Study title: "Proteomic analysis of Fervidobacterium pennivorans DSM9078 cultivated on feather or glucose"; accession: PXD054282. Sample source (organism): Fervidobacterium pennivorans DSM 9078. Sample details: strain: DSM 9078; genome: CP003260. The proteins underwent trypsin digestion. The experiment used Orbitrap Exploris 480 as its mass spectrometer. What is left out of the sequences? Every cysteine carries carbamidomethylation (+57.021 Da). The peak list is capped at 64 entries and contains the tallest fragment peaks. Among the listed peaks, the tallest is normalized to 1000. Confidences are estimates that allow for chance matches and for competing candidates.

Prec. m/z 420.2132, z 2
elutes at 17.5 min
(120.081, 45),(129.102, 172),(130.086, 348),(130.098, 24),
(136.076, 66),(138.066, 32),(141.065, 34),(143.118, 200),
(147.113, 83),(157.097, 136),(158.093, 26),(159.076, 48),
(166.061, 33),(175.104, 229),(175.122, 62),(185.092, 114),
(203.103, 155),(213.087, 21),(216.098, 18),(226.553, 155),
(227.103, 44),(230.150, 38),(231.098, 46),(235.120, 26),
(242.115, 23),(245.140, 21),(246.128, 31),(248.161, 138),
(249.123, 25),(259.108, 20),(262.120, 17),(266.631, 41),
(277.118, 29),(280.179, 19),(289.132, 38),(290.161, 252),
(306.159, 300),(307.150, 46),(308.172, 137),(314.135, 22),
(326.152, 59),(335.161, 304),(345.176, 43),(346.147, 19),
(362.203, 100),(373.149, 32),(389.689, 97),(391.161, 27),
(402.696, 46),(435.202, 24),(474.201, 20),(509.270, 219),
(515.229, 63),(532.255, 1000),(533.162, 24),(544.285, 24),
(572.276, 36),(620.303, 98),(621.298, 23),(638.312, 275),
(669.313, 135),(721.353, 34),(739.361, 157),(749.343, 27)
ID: GIHPEMR (confidence 99%)
Modifications: none
Theoretical neutral mass: 838.4120 Da
Precursor error: -0.1 ppm
Matched intensity: 43%
Cleavages seen: 4 of 6
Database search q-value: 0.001
Protein match: Large ribosomal subunit protein bL31 (rpmE, H9UAL5)
Neutral mass: 838.412 Da
Order not fixed by the main ion series: G1-I2, M6-R7
Ion assignments:
- 143.118: a2
- 158.093: y1-NH3
- 227.103: internal PE
- 235.120: internal HP
- 266.631: y4 2+
- 280.179: a3
- 289.132: y2-NH3
- 290.161: b3-H2O
- 306.159: y2
- 308.172: b3
- 326.152: y5-H2O 2+
- 335.161: y5 2+
- 435.202: y3
- 515.229: y4-NH3
- 532.255: y4
- 669.313: y5
Further peaks fit a co-eluting peptide: TTEFNTK/2 at m/z 420.71, with y1 147.113, b2 203.103, y2 248.161, y3 362.203, y4 509.270, y5 638.312, y6 739.361